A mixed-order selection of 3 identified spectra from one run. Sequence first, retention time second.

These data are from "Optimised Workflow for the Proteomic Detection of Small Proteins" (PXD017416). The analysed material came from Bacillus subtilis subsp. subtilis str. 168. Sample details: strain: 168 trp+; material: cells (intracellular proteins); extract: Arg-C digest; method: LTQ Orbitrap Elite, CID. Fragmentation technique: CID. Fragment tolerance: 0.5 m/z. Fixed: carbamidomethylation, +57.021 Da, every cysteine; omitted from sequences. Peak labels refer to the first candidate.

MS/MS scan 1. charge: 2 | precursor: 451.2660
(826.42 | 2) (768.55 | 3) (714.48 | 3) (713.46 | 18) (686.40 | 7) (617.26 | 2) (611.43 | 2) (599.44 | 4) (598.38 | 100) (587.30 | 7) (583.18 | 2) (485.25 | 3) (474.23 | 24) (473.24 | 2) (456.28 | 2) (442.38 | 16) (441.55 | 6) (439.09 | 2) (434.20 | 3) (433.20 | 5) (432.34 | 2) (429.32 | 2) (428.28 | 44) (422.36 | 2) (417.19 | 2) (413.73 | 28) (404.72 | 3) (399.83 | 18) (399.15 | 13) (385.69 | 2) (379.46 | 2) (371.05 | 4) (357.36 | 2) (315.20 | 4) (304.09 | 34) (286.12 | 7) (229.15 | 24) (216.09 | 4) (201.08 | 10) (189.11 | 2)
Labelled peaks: 189.11 (y2); 304.09 (y3); 474.23 (y5); 587.30 (y6); 686.40 (y7); 216.09 (b2); 315.20 (b3); 428.28 (b4); 485.25 (b5); 598.38 (b6); 713.46 (b7); 413.73 (b8 2+); 286.12 (y3-H2O); 399.15 (y4-H2O or y8-H2O 2+); 442.38 (prec-H2O 2+); 429.32 (b4 M+1); 599.44 (b6 M+1); 714.48 (b7 M+1)
Proposed sequence: SKVIGIDLG (confidence 0.90)
Recorded at 37.2 min

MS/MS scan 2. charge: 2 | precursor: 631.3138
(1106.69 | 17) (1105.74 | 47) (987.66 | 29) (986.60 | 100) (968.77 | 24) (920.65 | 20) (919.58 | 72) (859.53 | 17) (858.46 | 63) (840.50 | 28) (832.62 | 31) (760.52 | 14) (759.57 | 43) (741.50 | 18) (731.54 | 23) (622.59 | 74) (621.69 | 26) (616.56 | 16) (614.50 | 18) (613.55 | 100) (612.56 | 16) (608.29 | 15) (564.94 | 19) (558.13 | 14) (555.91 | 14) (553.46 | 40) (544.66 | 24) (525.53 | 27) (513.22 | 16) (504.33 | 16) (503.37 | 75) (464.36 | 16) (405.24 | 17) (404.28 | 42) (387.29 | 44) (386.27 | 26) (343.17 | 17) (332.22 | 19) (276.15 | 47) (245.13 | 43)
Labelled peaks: 276.15 (y2); 404.28 (y3); 503.37 (y4); 616.56 (y5); 731.54 (y6); 832.62 (y7); 919.58 (y8); 1105.74 (y10); 553.46 (y10 2+); 343.17 (b4); 759.57 (b8); 858.46 (b9); 986.60 (b10); 558.13 (b11 2+); 386.27 (y3-H2O); 513.22 (b6-H2O); 741.50 (b8-H2O); 840.50 (b9-H2O); 622.59 (prec-H2O 2+); 504.33 (y4 M+1); 760.52 (b8 M+1); 859.53 (b9 M+1); 920.65 (y8 M+1); 987.66 (b10 M+1); 1106.69 (y10 M+1)
Proposed sequence: GVGESTDIVQKE (confidence 0.99)
Recorded at 21.4 min

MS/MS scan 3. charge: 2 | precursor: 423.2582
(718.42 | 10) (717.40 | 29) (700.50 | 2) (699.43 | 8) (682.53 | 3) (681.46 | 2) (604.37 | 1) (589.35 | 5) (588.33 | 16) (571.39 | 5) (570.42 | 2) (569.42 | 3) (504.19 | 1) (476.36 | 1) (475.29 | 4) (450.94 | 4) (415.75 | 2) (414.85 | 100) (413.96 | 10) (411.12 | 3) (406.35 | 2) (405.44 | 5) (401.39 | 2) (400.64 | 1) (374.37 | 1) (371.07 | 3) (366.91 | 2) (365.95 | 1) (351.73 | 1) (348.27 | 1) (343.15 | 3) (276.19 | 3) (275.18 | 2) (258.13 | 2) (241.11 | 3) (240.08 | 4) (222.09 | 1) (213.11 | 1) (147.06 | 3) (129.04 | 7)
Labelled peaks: 147.06 (y1); 275.18 (y2); 475.29 (y4); 588.33 (y5); 717.40 (y6); 129.04 (y1-H2O); 240.08 (b2-H2O); 343.15 (a3); 413.96 (prec-H2O 2+); 476.36 (y4 M+1); 589.35 (y5 M+1); 718.42 (y6 M+1)
Proposed sequence: KEITVQK (confidence 0.99)
Recorded at 8.7 min